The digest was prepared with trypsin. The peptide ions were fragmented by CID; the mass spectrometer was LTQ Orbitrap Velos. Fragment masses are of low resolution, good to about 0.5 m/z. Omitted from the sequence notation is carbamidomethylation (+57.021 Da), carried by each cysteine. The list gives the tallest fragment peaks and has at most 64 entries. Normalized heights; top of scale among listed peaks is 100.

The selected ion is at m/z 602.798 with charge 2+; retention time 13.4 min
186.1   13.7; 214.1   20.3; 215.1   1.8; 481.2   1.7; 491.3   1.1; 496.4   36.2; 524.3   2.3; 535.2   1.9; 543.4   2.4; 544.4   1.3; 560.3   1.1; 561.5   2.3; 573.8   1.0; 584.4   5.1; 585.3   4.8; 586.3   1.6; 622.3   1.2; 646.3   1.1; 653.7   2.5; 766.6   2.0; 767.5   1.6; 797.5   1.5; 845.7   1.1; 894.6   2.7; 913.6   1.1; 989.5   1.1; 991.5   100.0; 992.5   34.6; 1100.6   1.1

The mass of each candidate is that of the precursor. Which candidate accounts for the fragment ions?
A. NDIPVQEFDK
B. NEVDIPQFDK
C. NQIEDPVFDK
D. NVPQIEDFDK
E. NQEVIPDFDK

D, namely NVPQIEDFDK.

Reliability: 99%
Matched peaks: {"a_2": 186.1, "b_2": 214.1, "y_8++": 496.4, "y_4": 524.3, "y_6": 766.6, "y_7": 894.6, "y_8": 991.5, "y_8 isotope": 992.5}